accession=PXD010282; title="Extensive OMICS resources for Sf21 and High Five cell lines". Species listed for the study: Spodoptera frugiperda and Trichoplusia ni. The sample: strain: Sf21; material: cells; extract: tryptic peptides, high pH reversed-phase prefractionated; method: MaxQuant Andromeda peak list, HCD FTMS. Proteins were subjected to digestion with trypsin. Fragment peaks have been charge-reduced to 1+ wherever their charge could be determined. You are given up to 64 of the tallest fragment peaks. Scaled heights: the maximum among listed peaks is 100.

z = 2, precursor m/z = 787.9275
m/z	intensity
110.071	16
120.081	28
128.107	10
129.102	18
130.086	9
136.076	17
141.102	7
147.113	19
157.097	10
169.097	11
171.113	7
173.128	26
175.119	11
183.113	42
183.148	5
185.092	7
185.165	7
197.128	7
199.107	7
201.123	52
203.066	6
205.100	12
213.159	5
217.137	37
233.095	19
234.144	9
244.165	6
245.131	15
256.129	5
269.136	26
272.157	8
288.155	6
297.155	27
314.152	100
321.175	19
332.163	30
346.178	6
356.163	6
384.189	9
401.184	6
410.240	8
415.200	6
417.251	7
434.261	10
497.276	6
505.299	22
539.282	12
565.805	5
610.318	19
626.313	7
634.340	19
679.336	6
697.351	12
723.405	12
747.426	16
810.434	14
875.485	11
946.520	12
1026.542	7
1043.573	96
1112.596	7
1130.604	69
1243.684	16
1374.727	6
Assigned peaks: {"129.102": "y1-H2O", "130.086": "y1-NH3", "141.102": "int PA-CO", "147.113": "y1", "157.097": "int SP-CO", "169.097": "int PA", "173.128": "a2", "183.113": "b2-H2O", "185.092": "int SP", "201.123": "b2", "205.100": "int TM-CO", "217.137": "int MI-CO", "233.095": "int TM", "234.144": "y2", "245.131": "int MI", "256.129": "int SPA", "288.155": "int LSS", "297.155": "int PAQ", "314.152": "b3-H2O", "321.175": "y3", "332.163": "b3", "346.178": "int TMI", "384.189": "int SPAQ", "410.240": "int PAQL", "434.261": "y4", "505.299": "y5", "539.282": "int PAQLE", "565.805": "y11++", "610.318": "int PAQLEA", "634.340": "y6", "747.426": "y7", "875.485": "y8", "946.520": "y9", "1026.542": "y10-NH3", "1043.573": "y10", "1112.596": "y11-H2O", "1130.604": "y11", "1243.684": "y12", "1374.727": "y13"}
Top candidate: VTMISPAQLEALSSK (very high, 99%)
Calculated monoisotopic mass: 1573.8385 Da
Mass error: +1.2 ppm
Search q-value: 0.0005
From protein: SFRICE_007299 (LOC126913093, A0A2H1WM04)
Position in protein: 594-608
Taxon: Spodoptera frugiperda
Order not fixed by the main ion series: V1-T2